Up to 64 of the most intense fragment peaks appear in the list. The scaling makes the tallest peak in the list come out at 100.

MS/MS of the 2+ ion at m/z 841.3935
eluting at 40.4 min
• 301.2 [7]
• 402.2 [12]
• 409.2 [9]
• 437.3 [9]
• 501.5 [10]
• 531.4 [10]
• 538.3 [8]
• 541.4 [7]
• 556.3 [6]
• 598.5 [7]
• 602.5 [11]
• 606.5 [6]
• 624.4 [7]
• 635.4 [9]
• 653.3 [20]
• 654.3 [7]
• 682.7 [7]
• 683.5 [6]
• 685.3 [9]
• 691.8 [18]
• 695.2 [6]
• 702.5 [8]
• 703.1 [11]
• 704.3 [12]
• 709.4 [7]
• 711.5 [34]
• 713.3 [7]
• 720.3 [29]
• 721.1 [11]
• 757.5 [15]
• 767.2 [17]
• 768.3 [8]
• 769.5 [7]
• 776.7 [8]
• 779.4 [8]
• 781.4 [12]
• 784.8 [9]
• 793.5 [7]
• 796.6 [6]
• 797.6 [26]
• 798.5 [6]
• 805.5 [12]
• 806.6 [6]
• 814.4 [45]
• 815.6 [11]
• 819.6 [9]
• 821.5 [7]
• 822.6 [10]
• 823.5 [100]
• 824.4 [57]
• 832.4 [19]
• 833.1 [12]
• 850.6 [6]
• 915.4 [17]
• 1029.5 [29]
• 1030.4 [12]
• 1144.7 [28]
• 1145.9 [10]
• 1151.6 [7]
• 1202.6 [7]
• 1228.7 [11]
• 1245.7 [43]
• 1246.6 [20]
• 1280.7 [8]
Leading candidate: IEGHTDNTGPEELNR
Est. probability: 99%
Modifications: none
Calculated monoisotopic mass: 1680.7703 Da
Precursor error: +1.3 ppm
Explained intensity: 49%
Backbone bonds with an ion: 11 of 14
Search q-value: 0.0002
Order taken from the database: P10-E11, L13-R15
Annotation:
m/z 402.2: y3
m/z 409.2: a4
m/z 437.3: b4
m/z 531.4: y4
m/z 538.3: b5
m/z 635.4: b6-H2O
m/z 653.3: b6
m/z 654.3: b6 iso1
m/z 691.8: y12(2+)
m/z 711.5: y13-H2O(2+)
m/z 720.3: y13(2+)
m/z 757.5: y6
m/z 767.2: b7
m/z 768.3: b7 iso1
m/z 784.8: y14(2+)
m/z 796.6: y7-H2O
m/z 814.4: y7
m/z 832.4: parent-H2O(2+)
m/z 915.4: y8
m/z 1029.5: y9
m/z 1030.4: y9 iso1
m/z 1144.7: y10
m/z 1145.9: y10 iso1
m/z 1151.6: b11
m/z 1245.7: y11
m/z 1246.6: y11 iso1
m/z 1280.7: b12

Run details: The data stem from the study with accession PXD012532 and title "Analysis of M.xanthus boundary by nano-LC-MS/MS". Source organism: Myxococcus xanthus DK 1622. Sample details: strain: DK1622; material: colony cells from interaction zone; medium: CTT agar (1.5%); pairing: wild type with wild type (non-boundary); genotype: wild type. The proteins underwent trypsin digestion. Instrument: LTQ Orbitrap Velos, CID. Fragment tolerance: 0.5 m/z.